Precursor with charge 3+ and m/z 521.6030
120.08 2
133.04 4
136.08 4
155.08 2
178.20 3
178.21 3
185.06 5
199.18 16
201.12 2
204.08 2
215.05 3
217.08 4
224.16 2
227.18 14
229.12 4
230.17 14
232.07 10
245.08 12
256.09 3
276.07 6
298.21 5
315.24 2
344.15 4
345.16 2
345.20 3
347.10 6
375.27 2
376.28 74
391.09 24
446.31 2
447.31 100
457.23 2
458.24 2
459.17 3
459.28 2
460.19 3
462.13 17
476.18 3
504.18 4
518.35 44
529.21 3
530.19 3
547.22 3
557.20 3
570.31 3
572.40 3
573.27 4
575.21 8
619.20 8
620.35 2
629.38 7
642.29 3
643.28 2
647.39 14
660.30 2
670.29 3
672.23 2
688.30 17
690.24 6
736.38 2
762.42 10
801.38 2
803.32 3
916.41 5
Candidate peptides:
1) ILAC(cam)DDLDEAAK(tmt) 0.99
Modifications: carbamidomethylation on C4 and a TMT 6/10/11-plex tag on K12 | Elemental formula: C63[13C]4H112N15[15N]O24S | Mass error: +0.7 ppm | Matched intensity: 83% | Bonds covered: 10 of 11 | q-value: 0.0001 | Stretches of unproven order: none
Fragment assignments: {"133.04": "imm(C(cam))", "199.18": "a2", "201.12": "internal DL-CO", "204.08": "internal AC(cam)-CO", "217.08": "internal DE-CO", "224.16": "y2++", "227.18": "b2", "229.12": "internal DL", "230.17": "tag ion", "232.07": "internal AC(cam)", "245.08": "internal DE", "276.07": "internal C(cam)D", "298.21": "b3", "344.15": "internal DDL", "345.16": "internal LAC(cam)", "347.10": "internal AC(cam)D", "376.28": "y1", "391.09": "internal C(cam)DD", "447.31": "y2", "458.24": "b4", "459.17": "internal DDLD", "460.19": "internal LAC(cam)D", "462.13": "internal AC(cam)DD", "504.18": "internal C(cam)DDL", "518.35": "y3", "573.27": "b5", "629.38": "y4-H2O", "647.39": "y4", "660.30": "y10-NH3++", "670.29": "b6-H2O", "688.30": "b6", "762.42": "y5", "801.38": "b7", "916.41": "b8"}

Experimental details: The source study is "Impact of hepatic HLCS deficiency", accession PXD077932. Species: Mus musculus. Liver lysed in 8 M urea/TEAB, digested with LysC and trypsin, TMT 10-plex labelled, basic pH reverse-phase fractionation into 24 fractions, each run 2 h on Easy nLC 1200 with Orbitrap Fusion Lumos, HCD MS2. Conditions of this sample: run type: fraction series; material: liver; genotype: Hlcs floxed; time: 24 h fasted; tmt mix: eGFP-injected control and iCre-injected Hlcs liver knockout; fraction: 8. Enzymatic digestion was performed using trypsin. For these measurements the instrument was Orbitrap Fusion Lumos and fragmentation was done by HCD.